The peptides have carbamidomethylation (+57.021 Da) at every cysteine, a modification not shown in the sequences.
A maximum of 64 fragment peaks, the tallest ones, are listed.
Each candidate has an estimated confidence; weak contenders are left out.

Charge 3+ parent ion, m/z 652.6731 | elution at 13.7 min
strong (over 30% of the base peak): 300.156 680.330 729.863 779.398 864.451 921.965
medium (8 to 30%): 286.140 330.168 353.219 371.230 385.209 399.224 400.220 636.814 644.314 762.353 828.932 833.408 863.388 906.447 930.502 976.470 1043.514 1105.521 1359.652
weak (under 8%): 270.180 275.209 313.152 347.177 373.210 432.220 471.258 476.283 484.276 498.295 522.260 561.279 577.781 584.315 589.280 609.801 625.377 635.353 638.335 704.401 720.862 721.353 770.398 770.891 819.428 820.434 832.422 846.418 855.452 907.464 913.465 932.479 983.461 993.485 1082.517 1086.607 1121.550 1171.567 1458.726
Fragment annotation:
270.180 internal AVV
275.209 y2
286.140 internal DAV
300.156 b3
371.230 a4
385.209 internal DAVV
399.224 b4
476.283 y4
498.295 b5
522.260 y9^2
577.781 y10-NH3^2
636.814 y11^2
680.330 y12^2
704.401 y6
720.862 y13-H2O^2
721.353 y13-NH3^2
729.863 y13^2
770.398 y14-H2O^2
770.891 y14-NH3^2
779.398 y14^2
819.428 y7
820.434 y7+i
828.932 y15^2
855.452 y16-H2O^2
864.451 y16^2
906.447 y8
921.965 y17^2
1043.514 y9
1171.567 y10
1359.652 y12
1458.726 y13
ID: IDAVVVSTQHSDEVSNKK
Certainty: very strong
Other possibilities: n/a
Formula: C82H138N24O31
Theoretical neutral mass: 1954.9960 Da
Precursor error: +0.8 ppm
Explained intensity: 71%
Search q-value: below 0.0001
Neutral mass: 1954.997 Da
Order not fixed by the main ion series: E13-V14, S15-N16

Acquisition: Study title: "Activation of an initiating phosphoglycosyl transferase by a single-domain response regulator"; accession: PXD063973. This sample is of Myxococcus xanthus DK 1622 origin. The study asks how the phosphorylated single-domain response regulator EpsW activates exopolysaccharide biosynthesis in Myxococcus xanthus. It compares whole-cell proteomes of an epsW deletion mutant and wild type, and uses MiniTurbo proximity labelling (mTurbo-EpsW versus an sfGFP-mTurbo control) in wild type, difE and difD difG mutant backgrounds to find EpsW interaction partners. The sample: strain: DK1622 background; material: cells. Digestion of the proteins employed trypsin. Acquisition details: instrument Orbitrap Exploris 480, fragmentation HCD.